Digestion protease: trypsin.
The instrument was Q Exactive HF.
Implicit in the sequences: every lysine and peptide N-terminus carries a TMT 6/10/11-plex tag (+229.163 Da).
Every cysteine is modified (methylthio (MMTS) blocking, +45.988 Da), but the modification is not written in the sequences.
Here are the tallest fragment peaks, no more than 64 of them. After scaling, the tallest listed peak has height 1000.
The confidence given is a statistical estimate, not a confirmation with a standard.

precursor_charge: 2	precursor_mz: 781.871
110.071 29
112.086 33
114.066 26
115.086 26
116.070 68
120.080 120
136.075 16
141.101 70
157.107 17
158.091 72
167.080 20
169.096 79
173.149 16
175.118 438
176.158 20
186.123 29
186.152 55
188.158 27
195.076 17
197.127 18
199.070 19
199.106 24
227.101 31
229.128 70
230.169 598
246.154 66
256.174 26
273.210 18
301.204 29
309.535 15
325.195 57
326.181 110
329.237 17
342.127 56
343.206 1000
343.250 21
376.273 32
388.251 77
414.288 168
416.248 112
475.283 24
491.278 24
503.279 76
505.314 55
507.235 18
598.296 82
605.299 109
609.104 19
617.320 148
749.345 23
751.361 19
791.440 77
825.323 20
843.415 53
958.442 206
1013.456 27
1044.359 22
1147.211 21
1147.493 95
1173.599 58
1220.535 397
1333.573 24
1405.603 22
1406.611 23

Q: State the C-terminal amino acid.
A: Arginine [R].

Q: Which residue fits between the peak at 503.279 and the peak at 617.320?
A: It works out to 114.041, which fits asparagine (N) (residue mass 114.043).

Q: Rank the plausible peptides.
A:
1. WSNPEDFDPAR 99%

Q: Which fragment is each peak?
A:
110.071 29 none
112.086 33 imm R-NH3
114.066 26 none
115.086 26 none
116.070 68 none
120.080 120 imm F
136.075 16 none
141.101 70 internal PA-CO
157.107 17 y1-H2O
158.091 72 y1-NH3
167.080 20 none
169.096 79 internal PA
173.149 16 none
175.118 438 y1
176.158 20 none
186.123 29 none
186.152 55 none
188.158 27 none
195.076 17 none
197.127 18 none
199.070 19 none
199.106 24 internal PE-CO
227.101 31 internal PE
229.128 70 y2-NH3
230.169 598 tag ion
246.154 66 y2
256.174 26 none
273.210 18 none
301.204 29 none
309.535 15 none
325.195 57 y3-H2O
326.181 110 y3-NH3
329.237 17 none
342.127 56 internal PED
343.206 1000 y3
343.250 21 none
376.273 32 none
388.251 77 a1
414.288 168 none
416.248 112 b1
475.283 24 a2
491.278 24 none
503.279 76 b2
505.314 55 none
507.235 18 none
598.296 82 none
605.299 109 y5
609.104 19 none
617.320 148 b3
749.345 23 none
751.361 19 none
791.440 77 none
825.323 20 none
843.415 53 b5
958.442 206 b6
1013.456 27 none
1044.359 22 none
1147.211 21 none
1147.493 95 y10
1173.599 58 none
1220.535 397 b8
1333.573 24 none
1405.603 22 none
1406.611 23 none

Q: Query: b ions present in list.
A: b1, b2, b3, b5, b6 and b8.

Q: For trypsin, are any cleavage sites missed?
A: No.